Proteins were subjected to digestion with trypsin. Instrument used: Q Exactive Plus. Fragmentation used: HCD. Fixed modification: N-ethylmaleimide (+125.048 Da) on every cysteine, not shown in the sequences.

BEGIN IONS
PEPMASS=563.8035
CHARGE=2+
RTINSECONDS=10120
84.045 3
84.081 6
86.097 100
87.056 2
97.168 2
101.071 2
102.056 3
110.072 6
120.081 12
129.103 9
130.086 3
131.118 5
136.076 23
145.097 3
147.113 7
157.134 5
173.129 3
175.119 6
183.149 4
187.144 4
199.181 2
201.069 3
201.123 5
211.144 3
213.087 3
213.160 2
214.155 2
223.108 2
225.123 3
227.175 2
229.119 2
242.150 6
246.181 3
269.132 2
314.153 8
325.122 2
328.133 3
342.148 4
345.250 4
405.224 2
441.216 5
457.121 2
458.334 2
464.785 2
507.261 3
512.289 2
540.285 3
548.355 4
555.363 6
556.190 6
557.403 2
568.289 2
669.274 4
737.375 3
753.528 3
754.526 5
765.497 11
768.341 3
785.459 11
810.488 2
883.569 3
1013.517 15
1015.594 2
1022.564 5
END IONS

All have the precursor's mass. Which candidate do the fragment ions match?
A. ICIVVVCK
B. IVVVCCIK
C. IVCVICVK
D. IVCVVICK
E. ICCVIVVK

E.

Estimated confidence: near certain
Ion assignments:
m/z 86.10: imm L/I
m/z 1013.52: y7
m/z 785.46: y6
m/z 129.10: y1-18
m/z 314.15: a2
m/z 147.11: y1
m/z 84.08: imm K-17
m/z 556.19: internal CCV
m/z 441.22: internal CVI
m/z 669.27: b4
m/z 342.15: b2
m/z 345.25: y3
m/z 130.09: y1-17
m/z 246.18: y2
m/z 540.29: internal CVIV
m/z 507.26: y7(2+)
m/z 328.13: internal CV
m/z 458.33: y4
m/z 557.40: y5
m/z 457.12: internal CC
m/z 213.16: internal VI